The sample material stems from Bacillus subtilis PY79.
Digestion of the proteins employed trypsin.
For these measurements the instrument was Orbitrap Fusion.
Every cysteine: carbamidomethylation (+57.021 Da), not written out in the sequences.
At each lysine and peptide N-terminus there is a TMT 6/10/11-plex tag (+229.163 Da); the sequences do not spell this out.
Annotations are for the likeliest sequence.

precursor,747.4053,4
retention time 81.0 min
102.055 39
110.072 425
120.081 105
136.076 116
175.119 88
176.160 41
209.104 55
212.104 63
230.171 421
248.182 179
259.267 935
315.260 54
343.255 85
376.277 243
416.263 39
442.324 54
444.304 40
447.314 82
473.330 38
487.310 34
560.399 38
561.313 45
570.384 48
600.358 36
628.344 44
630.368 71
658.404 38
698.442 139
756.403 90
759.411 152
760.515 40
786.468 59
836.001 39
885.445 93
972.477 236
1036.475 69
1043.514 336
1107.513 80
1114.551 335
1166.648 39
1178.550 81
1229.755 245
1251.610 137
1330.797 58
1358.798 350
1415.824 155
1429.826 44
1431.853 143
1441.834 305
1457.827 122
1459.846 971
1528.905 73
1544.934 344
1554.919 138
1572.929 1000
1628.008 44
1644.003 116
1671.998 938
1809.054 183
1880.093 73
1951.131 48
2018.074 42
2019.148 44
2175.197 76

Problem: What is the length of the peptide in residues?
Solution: 22 residues long.

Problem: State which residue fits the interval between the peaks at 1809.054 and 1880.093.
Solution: The difference is 71.039, which corresponds to alanine (A), residue mass 71.037.

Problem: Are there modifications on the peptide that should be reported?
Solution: Yes, this peptide carries oxidation on M18.

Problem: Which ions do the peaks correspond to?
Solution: 102.055: immonium E, 110.072: immonium H, 175.119: y(1), 209.104: int HA, 230.171: cleaved tag, 315.260: a(1), 343.255: b(1), 416.263: y(3), 444.304: b(2), 473.330: a(3), 487.310: int KE, 628.344: y(5)-CH4SO, 630.368: b(4), 756.403: y(6)-CH4SO, 759.411: b(5), 885.445: y(7)-CH4SO, 972.477: y(8)-CH4SO, 1036.475: y(8), 1043.514: y(9)-CH4SO, 1107.513: y(9), 1114.551: y(10)-CH4SO, 1178.550: y(10), 1229.755: b(7), 1251.610: y(11)-CH4SO, 1330.797: a(8), 1358.798: b(8), 1431.853: a(9), 1441.834: b(9)-H2O, 1459.846: b(9), 1544.934: a(10), 1554.919: b(10)-H2O, 1572.929: b(10), 1644.003: a(11), 1671.998: b(11), 1809.054: b(12), 1880.093: b(13), 1951.131: b(14)

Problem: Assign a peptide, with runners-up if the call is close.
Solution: LTGEELKETIVHAASEQM(ox)EQLR
Estimated confidence: firm
Could also be: -